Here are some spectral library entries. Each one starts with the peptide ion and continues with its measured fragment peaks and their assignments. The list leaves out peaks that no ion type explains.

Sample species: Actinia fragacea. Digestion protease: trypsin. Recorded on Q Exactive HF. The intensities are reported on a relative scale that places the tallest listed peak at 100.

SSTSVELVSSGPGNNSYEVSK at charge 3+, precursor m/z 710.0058
1325.599 <29> (y13); 1238.565 <19> (y12); 1151.528 <27> (y11); 1094.507 <54> (y10); 1077.483 <10> (y10-NH3); 1064.496 <27> (precursor++); 997.455 <32> (y9); 977.470 <23> (b10); 940.435 <25> (y8); 826.391 <30> (y7)
712.348 <31> (y6); 704.342 <20> (b7); 686.332 <17> (b7-H2O); 663.295 <12> (y13++); 625.315 <16> (y5); 591.257 <16> (b6); 576.268 <38> (y11++); 573.249 <11> (b6-H2O); 547.757 <94> (y10++); 539.243 <16> (y10-NH3++)
462.255 <17> (y4); 444.208 <17> (b5-H2O); 345.139 <20> (b4-H2O); 342.200 <13> (int VEL); 333.212 <27> (y3); 316.149 <14> (int SVE); 258.107 <23> (b3-H2O); 243.133 <21> (int EL); 234.144 <62> (y2); 229.118 <11> (int VE)
216.134 <11> (y2-H2O); 215.138 <12> (int EL-CO); 213.159 <27> (int LV); 212.102 <29> (int GPG); 201.123 <11> (int VE-CO); 187.107 <11> (int SV); 185.164 <28> (int LV-CO); 175.071 <22> (b2); 157.060 <13> (b2-H2O); 155.081 <10> (int GP)
147.113 <29> (y1); 147.076 <18> (a2); 136.075 <100> (immonium Y); 130.086 <11> (y1-NH3); 129.102 <57> (y1-H2O); 102.055 <15> (immonium E)
P(correct): 99%

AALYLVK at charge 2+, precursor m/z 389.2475
706.447 <23> (y6); 635.410 <53> (y5); 522.327 <45> (y4); 461.275 <9> (int ALYL); 376.221 <4> (int YLV); 359.264 <23> (y3); 348.190 <14> (int ALY); 256.165 <6> (b3); 246.180 <39> (y2); 228.170 <7> (a3)
147.112 <100> (y1); 143.081 <45> (b2); 136.075 <43> (immonium Y); 130.086 <39> (y1-NH3); 129.102 <68> (y1-H2O); 115.087 <75> (a2)
P(correct): 99%

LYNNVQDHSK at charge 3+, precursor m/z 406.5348
941.436 <5> (y8); 924.410 <3> (y8-NH3); 827.399 <9> (y7); 810.373 <3> (y7-NH3); 713.357 <11> (y6); 695.345 <2> (y6-H2O); 614.287 <16> (y5); 597.262 <7> (y5-NH3); 596.276 <6> (y5-H2O); 552.754 <2> (y9++)
486.229 <7> (y4); 471.223 <4> (y8++); 468.213 <3> (y4-H2O); 462.711 <5> (y8-NH3++); 414.205 <4> (y7++); 392.154 <4> (int YNN); 371.203 <11> (y3); 353.191 <4> (y3-H2O); 328.160 <3> (int NNV); 299.137 <5> (y5-NH3++)
278.113 <10> (int YN); 277.154 <4> (b2); 253.092 <4> (int DH); 250.118 <3> (int YN-CO); 249.159 <24> (a2); 234.144 <5> (y2); 229.092 <11> (int NN); 225.098 <4> (int HS); 216.134 <2> (y2-H2O); 147.112 <14> (y1)
136.075 <100> (immonium Y); 130.086 <6> (y1-NH3); 129.102 <22> (y1-H2O); 110.071 <16> (immonium H); 101.071 <7> (immonium Q)
P(correct): 99%

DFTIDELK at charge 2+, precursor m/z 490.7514
718.396 <42> (y6); 700.382 <2> (y6-H2O); 617.348 <16> (y5); 504.264 <21> (y4); 459.205 <10> (int TIDE); 424.231 <2> (y7-H2O++); 389.238 <6> (y3); 371.227 <6> (y3-H2O); 364.149 <3> (b3); 358.159 <10> (int IDE)
346.138 <5> (b3-H2O); 330.164 <5> (int TID); 312.155 <2> (int TID-H2O); 263.102 <16> (b2); 260.196 <18> (y2); 245.076 <10> (int DE); 243.133 <2> (int EL); 242.185 <3> (y2-H2O); 235.107 <100> (a2); 229.117 <5> (int ID)
215.138 <8> (int TI); 201.123 <5> (int ID-CO); 197.128 <6> (int TI-H2O); 187.143 <10> (int TI-CO); 147.112 <20> (y1); 130.086 <9> (y1-NH3); 129.102 <29> (y1-H2O); 120.081 <64> (immonium F); 102.055 <5> (immonium E)
P(correct): 99%